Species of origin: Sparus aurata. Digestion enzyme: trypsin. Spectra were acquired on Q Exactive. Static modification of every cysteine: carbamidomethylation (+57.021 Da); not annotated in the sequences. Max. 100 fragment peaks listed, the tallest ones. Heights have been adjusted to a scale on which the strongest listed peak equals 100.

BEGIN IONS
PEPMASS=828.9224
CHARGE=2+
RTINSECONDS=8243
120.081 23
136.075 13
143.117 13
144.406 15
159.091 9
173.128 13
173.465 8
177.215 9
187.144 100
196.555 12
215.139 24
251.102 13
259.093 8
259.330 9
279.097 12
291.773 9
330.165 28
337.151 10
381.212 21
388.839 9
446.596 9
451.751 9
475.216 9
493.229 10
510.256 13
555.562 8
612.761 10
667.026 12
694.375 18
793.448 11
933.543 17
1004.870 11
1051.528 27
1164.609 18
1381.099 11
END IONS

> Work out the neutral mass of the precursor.
The calculation (m/z − 1.00728) × 2 returns 1655.830 Da.

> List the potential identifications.
- TIDYLEEVAIEYAK (99%)

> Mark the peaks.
[(136.075, "Y immonium"), (187.144, "a2"), (215.139, "b2"), (251.102, "internal DY-CO"), (259.093, "internal EE"), (279.097, "internal DY"), (330.165, "b3"), (381.212, "y3"), (475.216, "b4-H2O"), (493.229, "b4"), (510.256, "y4"), (694.375, "y6"), (793.448, "y7"), (1051.528, "y9"), (1164.609, "y10")]

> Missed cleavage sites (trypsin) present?
None were missed.

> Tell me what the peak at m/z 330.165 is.
m/z 330.165 is b3: the first 3 residues (TID), charge 1+.

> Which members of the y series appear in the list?
y3, y4, y6, y7, y9 and y10.

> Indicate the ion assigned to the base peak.
The ion a2 accounts for m/z 187.144: the first 2 residues (TI), charge 1+, minus CO.